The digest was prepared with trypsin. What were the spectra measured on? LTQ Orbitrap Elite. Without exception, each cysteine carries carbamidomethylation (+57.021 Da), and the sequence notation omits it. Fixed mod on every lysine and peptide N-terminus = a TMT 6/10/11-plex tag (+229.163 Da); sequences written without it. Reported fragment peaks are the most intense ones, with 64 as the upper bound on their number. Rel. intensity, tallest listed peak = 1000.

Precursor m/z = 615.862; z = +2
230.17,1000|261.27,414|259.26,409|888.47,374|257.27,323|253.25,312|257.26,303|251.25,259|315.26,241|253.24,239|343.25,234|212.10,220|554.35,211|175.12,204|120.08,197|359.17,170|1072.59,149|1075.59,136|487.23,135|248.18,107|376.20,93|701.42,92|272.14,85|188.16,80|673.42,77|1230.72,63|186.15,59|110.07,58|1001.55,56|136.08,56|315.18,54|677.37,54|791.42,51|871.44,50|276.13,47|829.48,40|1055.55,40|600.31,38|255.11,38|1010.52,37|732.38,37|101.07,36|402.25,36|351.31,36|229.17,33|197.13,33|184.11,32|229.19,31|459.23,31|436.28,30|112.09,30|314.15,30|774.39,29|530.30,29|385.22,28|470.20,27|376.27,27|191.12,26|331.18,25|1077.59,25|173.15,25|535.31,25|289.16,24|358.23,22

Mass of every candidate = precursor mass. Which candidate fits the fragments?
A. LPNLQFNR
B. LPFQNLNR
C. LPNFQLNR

(C)
Matched b and y ions: 7 for A, 7 for B and 11 for C.

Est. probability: 99%
Fragment ions:
m/z 101.07: imm(Q)
m/z 112.09: imm(R-NH3)
m/z 120.08: imm(F)
m/z 175.12: y1
m/z 230.17: intact tag
m/z 272.14: y2-NH3
m/z 289.16: y2
m/z 315.26: a1
m/z 343.25: b1
m/z 359.17: int. PNF
m/z 385.22: y3-NH3
m/z 402.25: y3
m/z 487.23: int. PNFQ
m/z 530.30: y4
m/z 554.35: b3
m/z 600.31: int. PNFQL
m/z 673.42: a4
m/z 677.37: y5
m/z 701.42: b4
m/z 774.39: y6-NH3
m/z 791.42: y6
m/z 829.48: b5
m/z 871.44: y7-NH3
m/z 888.47: y7
m/z 1230.72: p